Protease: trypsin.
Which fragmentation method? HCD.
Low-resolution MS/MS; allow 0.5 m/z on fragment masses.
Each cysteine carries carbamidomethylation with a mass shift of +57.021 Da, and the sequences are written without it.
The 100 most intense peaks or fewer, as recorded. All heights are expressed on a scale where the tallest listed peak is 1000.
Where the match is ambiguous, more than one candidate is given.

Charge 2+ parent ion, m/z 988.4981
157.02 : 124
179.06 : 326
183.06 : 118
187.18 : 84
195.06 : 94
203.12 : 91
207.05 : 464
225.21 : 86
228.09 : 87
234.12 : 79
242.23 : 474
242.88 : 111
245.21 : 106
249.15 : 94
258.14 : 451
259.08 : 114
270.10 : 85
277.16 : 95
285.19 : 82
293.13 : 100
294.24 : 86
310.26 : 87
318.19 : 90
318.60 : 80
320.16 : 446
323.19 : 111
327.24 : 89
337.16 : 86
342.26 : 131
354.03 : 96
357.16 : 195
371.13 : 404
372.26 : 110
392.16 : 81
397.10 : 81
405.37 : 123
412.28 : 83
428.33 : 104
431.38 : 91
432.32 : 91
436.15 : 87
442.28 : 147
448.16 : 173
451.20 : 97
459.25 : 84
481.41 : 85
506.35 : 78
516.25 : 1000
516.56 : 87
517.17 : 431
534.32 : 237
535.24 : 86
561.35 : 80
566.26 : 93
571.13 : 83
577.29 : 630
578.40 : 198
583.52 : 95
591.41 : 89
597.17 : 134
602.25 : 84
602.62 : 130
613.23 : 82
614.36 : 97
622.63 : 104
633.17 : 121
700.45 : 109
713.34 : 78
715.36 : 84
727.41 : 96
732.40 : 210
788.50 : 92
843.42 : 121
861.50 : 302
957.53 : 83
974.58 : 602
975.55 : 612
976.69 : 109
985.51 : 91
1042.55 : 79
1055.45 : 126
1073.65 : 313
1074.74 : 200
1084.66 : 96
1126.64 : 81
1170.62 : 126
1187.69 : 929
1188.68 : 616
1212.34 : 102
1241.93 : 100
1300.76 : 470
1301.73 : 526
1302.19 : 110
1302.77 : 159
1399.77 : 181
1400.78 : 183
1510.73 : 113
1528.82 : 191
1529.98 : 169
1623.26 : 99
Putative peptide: (carb)-YLQEVINVLETDGHFR [probable]
PTMs: carbamylation on the N-terminus
Theoretical neutral mass: 1974.9799 Da
Matched intensity: 48%
Backbone bonds with an ion: 12 of 15
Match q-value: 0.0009
Neutral mass: 1974.982 Da
Order not shown by the fragments: T11-D12, H14-R16
Explained peaks: y3 at 459.25 | y4 at 516.25 | y6 at 732.40 | y7 at 861.50 | y8 at 974.58 | y9 at 1073.65 | y10 at 1187.69 | y11 at 1300.76 | y12 at 1399.77 | y12²⁺ at 700.45 | y13 at 1528.82 | b1 at 207.05 | b2 at 320.16 | b3 at 448.16 | b4 at 577.29 | y3-NH3 at 442.28 | y5-H2O at 613.23 | y5-NH3 at 614.36 | y6-NH3 at 715.36 | y7-H2O at 843.42 | y8-NH3 at 957.53 | y10-NH3 at 1170.62 | b3-NH3 at 431.38 | b8-NH3 at 985.51 | a1 at 179.06 | b4 M+1 at 578.40 | y9 M+1 at 1074.74 | y10 M+1 at 1188.68 | y12 M+1 at 1400.78 | y13 M+1 at 1529.98